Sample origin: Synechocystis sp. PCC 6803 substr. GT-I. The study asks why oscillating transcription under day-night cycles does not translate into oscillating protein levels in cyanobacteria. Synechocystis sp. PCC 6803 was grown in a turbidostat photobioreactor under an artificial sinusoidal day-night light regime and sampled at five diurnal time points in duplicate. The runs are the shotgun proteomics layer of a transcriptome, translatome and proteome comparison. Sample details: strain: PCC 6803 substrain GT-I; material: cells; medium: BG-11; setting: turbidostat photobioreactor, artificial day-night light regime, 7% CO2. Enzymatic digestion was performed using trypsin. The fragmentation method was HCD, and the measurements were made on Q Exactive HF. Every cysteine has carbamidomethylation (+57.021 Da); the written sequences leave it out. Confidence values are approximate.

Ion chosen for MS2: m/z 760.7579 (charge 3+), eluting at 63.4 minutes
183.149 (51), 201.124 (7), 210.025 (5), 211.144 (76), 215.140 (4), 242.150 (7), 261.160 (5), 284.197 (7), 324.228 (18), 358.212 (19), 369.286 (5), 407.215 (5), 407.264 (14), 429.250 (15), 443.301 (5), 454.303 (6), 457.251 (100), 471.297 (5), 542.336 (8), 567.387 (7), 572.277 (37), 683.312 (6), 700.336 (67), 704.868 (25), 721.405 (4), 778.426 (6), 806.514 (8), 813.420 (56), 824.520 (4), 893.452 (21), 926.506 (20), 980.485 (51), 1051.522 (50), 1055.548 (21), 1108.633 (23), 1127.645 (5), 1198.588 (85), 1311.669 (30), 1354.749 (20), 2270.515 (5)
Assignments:
457.25  y4
572.28  y5
700.34  y6
813.42  y7
407.22  y7^2
926.51  y8
1055.55  y9
284.20  b3
454.30  b5
567.39  b6
824.52  b9
1354.75  b15
683.31  y6-NH3
806.51  b9-H2O
1108.63  b13-H2O
201.12  int(TV)
242.15  int(LQ)
Interpretation: IGLLGLGTVGSGTVEILQDPQGR (0.90)
Modified residues: none; Theoretical neutral mass: 2279.2485 Da; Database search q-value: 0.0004; Protein: Homoserine dehydrogenase (hom, P52986); Protein positions: 5-27; Observed mass: 2279.252 Da; Order not shown by the fragments: I1-L3, L4-G5, G7-V9, G10-V14, P20-R23